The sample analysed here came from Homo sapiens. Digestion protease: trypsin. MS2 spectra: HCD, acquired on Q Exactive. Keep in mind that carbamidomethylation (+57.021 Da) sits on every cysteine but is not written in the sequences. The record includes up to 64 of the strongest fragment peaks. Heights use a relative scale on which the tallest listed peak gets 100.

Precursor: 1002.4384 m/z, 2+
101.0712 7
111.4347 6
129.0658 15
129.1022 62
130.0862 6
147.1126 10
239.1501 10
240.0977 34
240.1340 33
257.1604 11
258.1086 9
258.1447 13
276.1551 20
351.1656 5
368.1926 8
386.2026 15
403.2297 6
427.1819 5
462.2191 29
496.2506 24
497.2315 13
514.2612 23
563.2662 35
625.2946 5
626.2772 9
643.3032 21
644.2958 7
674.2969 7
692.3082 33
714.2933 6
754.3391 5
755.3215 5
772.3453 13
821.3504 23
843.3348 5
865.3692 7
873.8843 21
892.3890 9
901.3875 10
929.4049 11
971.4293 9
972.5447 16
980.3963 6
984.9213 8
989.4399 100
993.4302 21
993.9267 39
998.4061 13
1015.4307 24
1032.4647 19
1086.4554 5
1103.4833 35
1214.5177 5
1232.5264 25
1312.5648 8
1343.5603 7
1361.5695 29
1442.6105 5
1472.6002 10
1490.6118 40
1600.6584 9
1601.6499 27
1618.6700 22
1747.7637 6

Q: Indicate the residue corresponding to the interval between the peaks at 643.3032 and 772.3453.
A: A difference of 129.0421 is observed; it matches glutamate (E), residue mass 129.0426.

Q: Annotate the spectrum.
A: 101.0712 -> imm. Q | 129.1022 -> y1-H2O | 130.0862 -> y1-NH3 | 147.1126 -> y1 | 240.0977 -> b2-H2O | 257.1604 -> internal QK | 258.1086 -> b2 | 258.1447 -> y2-H2O | 276.1551 -> y2 | 368.1926 -> b3-H2O | 386.2026 -> b3 | 427.1819 -> internal PAEE | 462.2191 -> y4 | 496.2506 -> b4-H2O | 497.2315 -> b4-NH3 | 514.2612 -> b4 | 563.2662 -> y5 | 625.2946 -> b5-H2O | 626.2772 -> b5-NH3 | 643.3032 -> b5 | 674.2969 -> y6-H2O | 692.3082 -> y6 | 754.3391 -> b6-H2O | 755.3215 -> b6-NH3 | 772.3453 -> b6 | 821.3504 -> y7 | 865.3692 -> y15-NH3(2+) | 873.8843 -> y15(2+) | 892.3890 -> y8 | 901.3875 -> b7 | 929.4049 -> y16-NH3(2+) | 971.4293 -> y9-H2O | 989.4399 -> y9 | 993.4302 -> p-H2O(2+) | 993.9267 -> p-NH3(2+) | 998.4061 -> b8-NH3 | 1015.4307 -> b8 | 1086.4554 -> y10-NH3 | 1103.4833 -> y10 | 1214.5177 -> y11-H2O | 1232.5264 -> y11 | 1312.5648 -> b11 | 1343.5603 -> y12-H2O | 1361.5695 -> y12 | 1472.6002 -> y13-H2O | 1490.6118 -> y13 | 1600.6584 -> y14-H2O | 1601.6499 -> y14-NH3 | 1618.6700 -> y14

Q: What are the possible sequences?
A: (+42.01)-SQKQEEENPAEETGEEK (0.99)

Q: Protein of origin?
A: Alpha-endosulfine (ENSA, O43768), residues 2 to 18.

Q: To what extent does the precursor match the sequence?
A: We calculate m/z 1002.4374, so the error is +1.0 ppm.